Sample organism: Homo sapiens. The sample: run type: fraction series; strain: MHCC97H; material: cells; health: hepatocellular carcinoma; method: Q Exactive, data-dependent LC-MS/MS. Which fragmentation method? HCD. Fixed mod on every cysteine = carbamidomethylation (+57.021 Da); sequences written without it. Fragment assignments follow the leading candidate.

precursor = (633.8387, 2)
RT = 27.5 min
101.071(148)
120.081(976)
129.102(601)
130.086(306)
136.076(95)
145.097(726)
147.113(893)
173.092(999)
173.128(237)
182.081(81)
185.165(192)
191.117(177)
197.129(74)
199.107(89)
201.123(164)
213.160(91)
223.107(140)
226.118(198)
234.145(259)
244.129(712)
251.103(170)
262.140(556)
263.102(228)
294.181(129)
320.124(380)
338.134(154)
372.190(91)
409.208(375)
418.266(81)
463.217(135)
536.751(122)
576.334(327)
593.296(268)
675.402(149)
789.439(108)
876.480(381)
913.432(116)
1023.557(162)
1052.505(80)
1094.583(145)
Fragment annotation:
Imm-F	120.08
y1-H2O	129.10
y1-NH3	130.09
a2	145.10
y1	147.11
b2	173.09
int. IS-CO	173.13
int. IS	201.12
b3-H2O	226.12
y2	234.15
b3	244.13
int. NVGT	372.19
y4	418.27
y6	576.33
y7	675.40
y8	789.44
y9	876.48
y11	1094.58
Ranking:
#1 TAAFSNVGTAISK	99%
Modifications: none
Formula: C55H91N15O19
Monoisotopic mass: 1265.6616 Da
Error: +1.0 ppm
Intensity explained: 65%
Source protein: Tumor protein D53 (TPD52L1, Q16890)
Species: Homo sapiens